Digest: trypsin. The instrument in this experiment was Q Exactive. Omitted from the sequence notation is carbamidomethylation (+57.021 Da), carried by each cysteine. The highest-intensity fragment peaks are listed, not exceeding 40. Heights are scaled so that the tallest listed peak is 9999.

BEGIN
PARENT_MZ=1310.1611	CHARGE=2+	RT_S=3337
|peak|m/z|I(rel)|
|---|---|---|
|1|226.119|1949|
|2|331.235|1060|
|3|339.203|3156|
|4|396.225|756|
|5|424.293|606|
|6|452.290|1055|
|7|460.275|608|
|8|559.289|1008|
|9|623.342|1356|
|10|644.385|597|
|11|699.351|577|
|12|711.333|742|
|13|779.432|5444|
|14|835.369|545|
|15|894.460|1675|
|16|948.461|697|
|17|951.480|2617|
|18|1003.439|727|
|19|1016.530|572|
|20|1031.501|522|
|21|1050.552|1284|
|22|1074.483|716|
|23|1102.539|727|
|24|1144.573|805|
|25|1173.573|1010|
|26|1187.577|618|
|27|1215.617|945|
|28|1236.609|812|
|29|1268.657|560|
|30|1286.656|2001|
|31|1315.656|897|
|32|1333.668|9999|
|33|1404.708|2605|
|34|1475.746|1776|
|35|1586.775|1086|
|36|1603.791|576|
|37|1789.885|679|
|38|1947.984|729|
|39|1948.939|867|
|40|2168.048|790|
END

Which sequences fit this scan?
{"IPQIGYGTWQAAPGEVGN(+0.98)GVYEALK": "99%"}

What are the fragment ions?
226.119: internal-PQ, 331.235: y3, 339.203: b3, 396.225: internal-PQIG, 424.293: a4, 452.290: b4, 460.275: y4, 559.289: internal-PQIGY, 623.342: y5, 779.432: y7, 894.460: y8, 951.480: y9, 1016.530: b9, 1050.552: y10, 1144.573: b10, 1215.617: b11, 1236.609: y12, 1268.657: b12-H2O, 1286.656: b12, 1315.656: y13-H2O, 1333.668: y13, 1404.708: y14, 1475.746: y15, 1586.775: y16-NH3, 1603.791: y16, 1789.885: y17, 2168.048: y21

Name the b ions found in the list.
b3, b4, b9, b10, b11 and b12.